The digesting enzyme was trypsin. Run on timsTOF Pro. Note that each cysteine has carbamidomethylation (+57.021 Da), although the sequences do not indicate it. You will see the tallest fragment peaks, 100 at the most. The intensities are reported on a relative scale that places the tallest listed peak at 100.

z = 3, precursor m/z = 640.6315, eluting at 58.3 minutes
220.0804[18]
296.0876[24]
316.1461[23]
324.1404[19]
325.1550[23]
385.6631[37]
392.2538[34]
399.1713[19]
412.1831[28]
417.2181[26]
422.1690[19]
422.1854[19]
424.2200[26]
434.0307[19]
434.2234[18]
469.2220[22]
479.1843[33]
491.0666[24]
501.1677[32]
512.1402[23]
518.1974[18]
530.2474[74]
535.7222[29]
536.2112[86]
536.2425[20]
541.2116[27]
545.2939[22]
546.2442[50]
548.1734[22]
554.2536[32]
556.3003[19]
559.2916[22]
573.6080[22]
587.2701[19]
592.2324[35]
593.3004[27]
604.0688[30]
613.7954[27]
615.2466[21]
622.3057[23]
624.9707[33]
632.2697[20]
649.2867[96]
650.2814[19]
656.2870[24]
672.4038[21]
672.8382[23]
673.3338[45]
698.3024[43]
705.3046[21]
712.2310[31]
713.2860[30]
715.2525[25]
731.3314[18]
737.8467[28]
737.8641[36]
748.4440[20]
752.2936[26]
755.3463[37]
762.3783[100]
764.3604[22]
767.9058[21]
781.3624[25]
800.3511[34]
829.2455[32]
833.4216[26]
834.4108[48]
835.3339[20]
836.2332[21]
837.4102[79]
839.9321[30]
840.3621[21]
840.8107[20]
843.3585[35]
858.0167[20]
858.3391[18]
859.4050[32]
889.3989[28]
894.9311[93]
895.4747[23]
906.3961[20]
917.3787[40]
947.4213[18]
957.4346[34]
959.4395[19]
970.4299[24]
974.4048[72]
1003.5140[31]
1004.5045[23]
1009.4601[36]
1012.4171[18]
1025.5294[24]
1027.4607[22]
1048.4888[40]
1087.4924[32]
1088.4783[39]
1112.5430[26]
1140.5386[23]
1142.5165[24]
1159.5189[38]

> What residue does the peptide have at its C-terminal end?
K, lysine.

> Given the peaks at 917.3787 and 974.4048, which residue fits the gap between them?
gap=57.0261; residue=glycine (G); residue mass=57.0215

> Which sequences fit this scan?
MDLSEHGFGLALLNDCK (prob. 99%)

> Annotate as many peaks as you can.
316.1461: y5-H2O²⁺
325.1550: y5²⁺
385.6631: b7²⁺
417.2181: y7²⁺
422.1690: y3
518.1974: y4-H2O
536.2112: y4
632.2697: y5-NH3
649.2867: y5
672.8382: y12²⁺
713.2860: b6
752.2936: b7-H2O
762.3783: y6
833.4216: y7
837.4102: y15²⁺
894.9311: y16²⁺
917.3787: b8
974.4048: b9
1003.5140: y9
1087.4924: b10

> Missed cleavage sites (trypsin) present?
No site was missed.